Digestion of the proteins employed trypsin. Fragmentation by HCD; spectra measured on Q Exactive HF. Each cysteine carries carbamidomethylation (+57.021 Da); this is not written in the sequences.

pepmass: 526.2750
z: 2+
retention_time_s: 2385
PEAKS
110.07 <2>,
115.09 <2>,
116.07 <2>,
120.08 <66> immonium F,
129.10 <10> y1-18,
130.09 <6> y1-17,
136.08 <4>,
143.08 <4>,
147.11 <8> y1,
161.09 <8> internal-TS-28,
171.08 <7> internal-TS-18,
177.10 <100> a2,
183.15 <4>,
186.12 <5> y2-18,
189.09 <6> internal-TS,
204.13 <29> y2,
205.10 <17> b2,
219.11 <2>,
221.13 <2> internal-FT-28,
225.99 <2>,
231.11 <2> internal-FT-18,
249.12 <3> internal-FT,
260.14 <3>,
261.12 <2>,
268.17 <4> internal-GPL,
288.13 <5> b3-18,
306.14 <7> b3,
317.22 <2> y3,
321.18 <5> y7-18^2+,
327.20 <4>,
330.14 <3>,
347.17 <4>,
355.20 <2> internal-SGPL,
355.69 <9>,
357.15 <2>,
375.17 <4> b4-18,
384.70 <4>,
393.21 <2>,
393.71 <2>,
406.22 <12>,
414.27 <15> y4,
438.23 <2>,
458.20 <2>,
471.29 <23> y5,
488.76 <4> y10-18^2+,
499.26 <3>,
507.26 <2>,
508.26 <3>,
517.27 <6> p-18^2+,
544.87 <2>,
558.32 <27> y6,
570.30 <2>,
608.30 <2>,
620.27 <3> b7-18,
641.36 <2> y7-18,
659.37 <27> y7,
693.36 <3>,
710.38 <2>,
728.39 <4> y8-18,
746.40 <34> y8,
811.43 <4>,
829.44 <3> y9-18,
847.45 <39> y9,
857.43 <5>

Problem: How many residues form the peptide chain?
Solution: Residues: 11.

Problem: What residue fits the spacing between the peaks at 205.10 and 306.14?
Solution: For a gap of 101.04, the match is threonine (T), with residue mass 101.05.

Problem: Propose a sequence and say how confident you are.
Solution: GFTSTSGPLGK [confident, 99%]

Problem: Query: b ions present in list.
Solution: b2 and b3.

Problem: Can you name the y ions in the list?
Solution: y1, y2, y3, y4, y5, y6, y7, y8 and y9.